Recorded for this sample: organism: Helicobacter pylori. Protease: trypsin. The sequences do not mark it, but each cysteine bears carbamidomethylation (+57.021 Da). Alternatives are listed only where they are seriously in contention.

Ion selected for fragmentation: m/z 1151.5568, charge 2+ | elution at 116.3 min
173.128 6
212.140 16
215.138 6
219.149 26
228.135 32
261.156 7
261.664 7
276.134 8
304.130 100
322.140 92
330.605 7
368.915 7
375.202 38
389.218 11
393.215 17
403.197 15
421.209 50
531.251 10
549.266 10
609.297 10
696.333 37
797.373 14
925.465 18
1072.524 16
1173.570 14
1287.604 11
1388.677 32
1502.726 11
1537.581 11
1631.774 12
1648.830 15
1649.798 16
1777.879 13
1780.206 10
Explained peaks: 322.140 b3, 421.209 b4, 549.266 b5, 696.333 b6, 276.134 y2-H2O, 389.218 y3-H2O, 925.465 y8-H2O, 304.130 b3-H2O, 403.197 b4-H2O, 531.251 b5-H2O, 393.215 a4, 215.138 int. LT, 228.135 int. VQ, 261.156 int. FL, 375.202 int. FVQ
Putative peptide: SSFVQFLTNTFSTGSYQLM[Oxidation]K [low]
Observed mass: 2301.099 Da